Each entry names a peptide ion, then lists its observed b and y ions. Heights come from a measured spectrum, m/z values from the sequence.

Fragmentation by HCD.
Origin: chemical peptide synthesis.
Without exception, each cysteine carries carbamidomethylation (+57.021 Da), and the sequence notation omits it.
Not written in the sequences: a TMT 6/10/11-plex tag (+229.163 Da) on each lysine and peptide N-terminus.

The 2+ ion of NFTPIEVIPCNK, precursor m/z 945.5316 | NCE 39
pic 344.213 / 49 (b1)
pic 376.276 / 22 (y1)
pic 490.319 / 11 (y2)
pic 491.282 / 43 (b2)
pic 592.329 / 49 (b3)
pic 650.349 / 6 (y3)
pic 689.382 / 1 (b4)
pic 747.402 / 100 (y4)
pic 802.466 / 8 (b5)
pic 860.486 / 11 (y5)
pic 931.509 / 24 (b6)
pic 959.555 / 3 (y6)
pic 1030.577 / 14 (b7)
pic 1088.597 / 3 (y7)
pic 1143.661 / 7 (b8)
pic 1298.734 / 4 (y9)

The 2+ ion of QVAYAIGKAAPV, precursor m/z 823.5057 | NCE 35
pic 215.139 / 13 (y2)
pic 286.176 / 1 (y3)
pic 358.229 / 52 (b1)
pic 457.297 / 35 (b2)
pic 528.334 / 33 (b3)
pic 644.895 / 4 (y11^2)
pic 645.403 / 50 (b8^2)
pic 680.921 / 79 (b9^2)
pic 691.398 / 26 (b4)
pic 714.471 / 5 (y5)
pic 716.440 / 100 (b10^2)
pic 762.435 / 28 (b5)
pic 764.966 / 2 (b11^2)
pic 771.493 / 20 (y6)
pic 875.519 / 17 (b6)
pic 884.577 / 10 (y7)
pic 932.540 / 7 (b7)
pic 955.614 / 10 (y8)
pic 1118.677 / 7 (y9)
pic 1189.714 / 11 (y10)
pic 1288.783 / 7 (y11)
pic 1289.798 / 4 (b8)
pic 1360.835 / 2 (b9)
pic 1431.872 / 2 (b10)

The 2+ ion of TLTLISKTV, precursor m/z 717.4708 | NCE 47
pic 331.218 / 88 (b1)
pic 332.216 / 6 (y4^2)
pic 444.302 / 58 (b2)
pic 445.300 / 13 (y6^2)
pic 545.350 / 100 (b3)
pic 576.392 / 14 (y3)
pic 608.407 / 2 (b7^2)
pic 658.434 / 55 (b4)
pic 663.424 / 29 (y4)
pic 771.518 / 20 (b5)
pic 776.508 / 12 (y5)
pic 858.550 / 6 (b6)
pic 889.592 / 6 (y6)
pic 990.640 / 4 (y7)
pic 1103.724 / 2 (y8)

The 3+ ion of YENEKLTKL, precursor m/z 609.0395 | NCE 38
pic 393.234 / 67 (b1)
pic 489.360 / 33 (y2)
pic 522.276 / 67 (b2)
pic 530.878 / 100 (y5^2)
pic 561.813 / 67 (b5^2)
pic 590.407 / 67 (y3)
pic 618.355 / 33 (b6^2)
pic 652.421 / 67 (y7^2)
pic 668.879 / 33 (b7^2)
pic 703.492 / 67 (y4)
pic 716.942 / 67 (y8^2)
pic 765.362 / 33 (b4)

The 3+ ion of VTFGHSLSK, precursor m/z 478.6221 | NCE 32
pic 329.239 / 6 (b1)
pic 376.276 / 63 (y1)
pic 386.221 / 52 (b5^2)
pic 400.745 / 7 (y5^2)
pic 429.737 / 56 (b6^2)
pic 430.286 / 7 (b2)
pic 463.308 / 90 (y2)
pic 486.279 / 4 (b7^2)
pic 529.795 / 5 (b8^2)
pic 553.314 / 3 (y8^2)
pic 576.392 / 51 (y3)
pic 634.376 / 100 (b4)
pic 663.424 / 62 (y4)
pic 771.435 / 3 (b5)
pic 800.483 / 1 (y5)

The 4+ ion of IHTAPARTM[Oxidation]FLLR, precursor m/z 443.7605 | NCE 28
pic 175.119 / 22 (y1)
pic 240.660 / 54 (b2^2)
pic 288.203 / 4 (y2)
pic 291.184 / 40 (b3^2)
pic 326.703 / 7 (b4^2)
pic 343.254 / 40 (b1)
pic 374.215 / 16 (y9^3)
pic 375.229 / 3 (b5^2)
pic 401.287 / 6 (y3)
pic 476.773 / 1 (y7^2)
pic 480.313 / 49 (b2)
pic 512.292 / 12 (y8^2)
pic 533.308 / 3 (b12^3)
pic 539.322 / 3 (b8^2)
pic 548.355 / 7 (y4)
pic 560.818 / 100 (y9^2)
pic 581.361 / 4 (b3)
pic 596.337 / 18 (y10^2)
pic 646.861 / 10 (y11^2)
pic 652.398 / 3 (b4)
pic 686.374 / 1 (b10^2)

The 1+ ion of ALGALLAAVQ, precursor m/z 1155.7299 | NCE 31
pic 147.076 / 2 (y1)
pic 246.145 / 2 (y2)
pic 301.207 / 19 (b1)
pic 388.219 / 1 (y4)
pic 414.291 / 22 (b2)
pic 471.313 / 18 (b3)
pic 542.350 / 68 (b4)
pic 655.434 / 100 (b5)
pic 768.518 / 90 (b6)
pic 839.555 / 87 (b7)
pic 910.592 / 77 (b8)
pic 1009.661 / 30 (b9)

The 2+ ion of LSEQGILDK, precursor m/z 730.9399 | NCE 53
pic 343.254 / 100 (b1)
pic 376.276 / 77 (y1)
pic 430.286 / 66 (b2)
pic 491.303 / 13 (y2)
pic 559.329 / 45 (b3)
pic 604.387 / 8 (y3)
pic 687.387 / 28 (b4)
pic 744.409 / 18 (b5)
pic 774.492 / 2 (y5)

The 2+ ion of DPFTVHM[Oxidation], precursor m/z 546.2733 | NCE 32
pic 166.053 / 11 (y1)
pic 303.112 / 30 (y2)
pic 345.197 / 31 (b1)
pic 402.181 / 3 (y3)
pic 442.250 / 3 (b2)
pic 463.750 / 18 (b6^2)
pic 589.318 / 12 (b3)
pic 690.366 / 57 (b4)
pic 747.349 / 5 (y6)
pic 789.434 / 100 (b5)
pic 926.493 / 5 (b6)